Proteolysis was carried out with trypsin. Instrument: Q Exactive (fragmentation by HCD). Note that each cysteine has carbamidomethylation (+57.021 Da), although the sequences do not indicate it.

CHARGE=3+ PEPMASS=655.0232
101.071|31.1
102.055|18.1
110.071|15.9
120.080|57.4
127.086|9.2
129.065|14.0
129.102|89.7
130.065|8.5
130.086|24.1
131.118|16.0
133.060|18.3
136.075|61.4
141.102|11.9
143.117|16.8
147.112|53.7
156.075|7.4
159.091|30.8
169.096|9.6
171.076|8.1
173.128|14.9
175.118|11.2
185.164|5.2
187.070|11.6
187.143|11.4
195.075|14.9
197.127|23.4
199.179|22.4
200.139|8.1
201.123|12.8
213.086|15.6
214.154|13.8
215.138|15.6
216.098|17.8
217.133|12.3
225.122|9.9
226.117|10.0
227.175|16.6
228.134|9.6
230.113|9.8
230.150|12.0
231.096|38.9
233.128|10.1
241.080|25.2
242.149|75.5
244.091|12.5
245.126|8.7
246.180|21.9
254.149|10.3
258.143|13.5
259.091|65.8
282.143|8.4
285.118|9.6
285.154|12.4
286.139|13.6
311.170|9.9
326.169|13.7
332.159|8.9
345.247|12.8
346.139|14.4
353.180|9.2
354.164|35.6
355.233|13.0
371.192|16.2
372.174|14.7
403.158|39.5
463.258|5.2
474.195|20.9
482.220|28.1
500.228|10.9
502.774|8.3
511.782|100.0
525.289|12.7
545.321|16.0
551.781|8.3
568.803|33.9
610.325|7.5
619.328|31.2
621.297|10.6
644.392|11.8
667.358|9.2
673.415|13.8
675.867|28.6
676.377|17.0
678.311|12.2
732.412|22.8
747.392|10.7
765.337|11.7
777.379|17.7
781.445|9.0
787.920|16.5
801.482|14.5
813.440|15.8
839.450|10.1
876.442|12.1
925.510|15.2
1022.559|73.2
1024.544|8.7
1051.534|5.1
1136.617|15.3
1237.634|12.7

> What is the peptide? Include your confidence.
EELQLLTNPGSHVAEVVK (confident)

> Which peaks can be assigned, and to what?
101.07 immonium Q
102.06 a1
110.07 immonium H
129.10 y1-18
130.09 y1-17
147.11 y1
173.13 y3(2+)
187.14 int LT-28
197.13 int LT-18
199.18 int LL-28
214.15 int LQ-28
215.14 int LT
216.10 int TN
227.18 int LL
231.10 a2
241.08 b2-18
242.15 int LQ
246.18 y2
259.09 b2
345.25 y3
353.18 int ELQ-18
354.16 b3-18
355.23 int LQL
371.19 int ELQ
372.17 b3
463.26 y9(2+)
482.22 b4-18
500.23 b4
502.77 y10-18(2+)
511.78 y10(2+)
545.32 y5
568.80 y11(2+)
610.33 y12-18(2+)
619.33 y12(2+)
644.39 y6
667.36 y13-17(2+)
675.87 y13(2+)
732.41 y14(2+)
781.45 y7
787.92 y15-17(2+)
925.51 y9
1022.56 y10
1136.62 y11
1237.63 y12

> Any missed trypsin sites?
Missed sites: 0.

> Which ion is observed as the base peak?
What appears at m/z 511.782 is y10(2+), namely the last 10 residues (PGSHVAEVVK), charge 2+.

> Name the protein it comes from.
26S proteasome regulatory subunit 8 (psmC5, P34124, Dictyostelium discoideum), residues 57 to 74.

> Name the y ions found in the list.
y1, y2, y3, y5, y6, y7, y9, y10, y11, y12, y13 and y14.